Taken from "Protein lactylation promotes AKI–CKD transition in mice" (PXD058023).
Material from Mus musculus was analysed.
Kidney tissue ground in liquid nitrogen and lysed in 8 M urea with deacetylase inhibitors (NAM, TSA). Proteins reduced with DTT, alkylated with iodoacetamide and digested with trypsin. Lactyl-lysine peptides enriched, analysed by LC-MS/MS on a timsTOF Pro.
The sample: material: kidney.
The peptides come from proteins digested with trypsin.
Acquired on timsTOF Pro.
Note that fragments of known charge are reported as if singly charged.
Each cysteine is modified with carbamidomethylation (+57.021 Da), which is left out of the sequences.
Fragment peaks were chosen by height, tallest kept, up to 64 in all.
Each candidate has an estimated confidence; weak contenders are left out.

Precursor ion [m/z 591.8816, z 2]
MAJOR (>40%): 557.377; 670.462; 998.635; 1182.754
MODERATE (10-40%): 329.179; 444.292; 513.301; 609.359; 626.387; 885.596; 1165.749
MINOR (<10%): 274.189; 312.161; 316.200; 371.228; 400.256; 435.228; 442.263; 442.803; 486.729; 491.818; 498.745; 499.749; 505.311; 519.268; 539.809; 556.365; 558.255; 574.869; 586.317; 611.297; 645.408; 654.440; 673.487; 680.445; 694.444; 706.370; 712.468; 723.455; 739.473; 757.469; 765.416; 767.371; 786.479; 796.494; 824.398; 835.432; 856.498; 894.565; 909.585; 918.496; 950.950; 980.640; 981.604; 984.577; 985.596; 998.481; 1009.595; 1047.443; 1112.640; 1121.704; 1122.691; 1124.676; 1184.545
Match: AINK[+86.0368]LIGLVR
Match confidence: 90%
Not ruled out: nothing close
Formula: C54H99N15O14; Bond coverage: 8 of 9; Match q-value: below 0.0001; From protein: Glutamyl-tRNA(Gln) amidotransferase subunit B, mitochondrial (Gatb, Q99JT1); Precursor neutral mass: 1181.749 Da; Order taken from the database: V9-R10
Assigned peaks: [(274.189, "y2"), (444.292, "y4"), (557.377, "y5"), (670.462, "y6"), (442.803, "y7++"), (998.635, "y8"), (556.365, "y9++"), (513.301, "b4"), (626.387, "b5"), (739.473, "b6"), (796.494, "b7"), (909.585, "b8"), (981.604, "y8-NH3"), (609.359, "b5-NH3"), (1182.754, "parent"), (442.263, "internal-INK[+86.0368]")]